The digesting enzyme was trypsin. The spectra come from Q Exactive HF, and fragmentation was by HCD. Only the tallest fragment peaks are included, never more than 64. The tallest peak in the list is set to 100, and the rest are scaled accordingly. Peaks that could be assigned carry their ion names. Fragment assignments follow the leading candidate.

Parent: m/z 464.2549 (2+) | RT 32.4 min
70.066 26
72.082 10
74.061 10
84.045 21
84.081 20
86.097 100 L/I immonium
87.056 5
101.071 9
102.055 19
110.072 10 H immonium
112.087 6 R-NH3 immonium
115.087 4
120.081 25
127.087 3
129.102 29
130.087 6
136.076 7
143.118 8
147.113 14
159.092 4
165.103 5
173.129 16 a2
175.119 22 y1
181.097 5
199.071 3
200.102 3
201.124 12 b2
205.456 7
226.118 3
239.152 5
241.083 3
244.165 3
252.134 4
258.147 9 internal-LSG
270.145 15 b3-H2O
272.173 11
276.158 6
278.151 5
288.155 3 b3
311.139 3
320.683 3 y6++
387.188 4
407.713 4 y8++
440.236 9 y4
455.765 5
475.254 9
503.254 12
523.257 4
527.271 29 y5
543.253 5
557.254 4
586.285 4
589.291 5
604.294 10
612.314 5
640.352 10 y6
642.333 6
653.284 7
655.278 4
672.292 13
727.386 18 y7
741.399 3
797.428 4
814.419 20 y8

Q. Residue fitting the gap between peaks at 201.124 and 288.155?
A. That is a gap of 87.031, so it matches serine (S) (residue mass 87.032).

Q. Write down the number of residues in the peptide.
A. 9 amino acid residues.

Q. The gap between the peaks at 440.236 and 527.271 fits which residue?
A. Here the gap is 87.035, a match for serine (S) with its residue mass of 87.032.

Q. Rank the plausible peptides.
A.
1. ISSLSGAHR	99%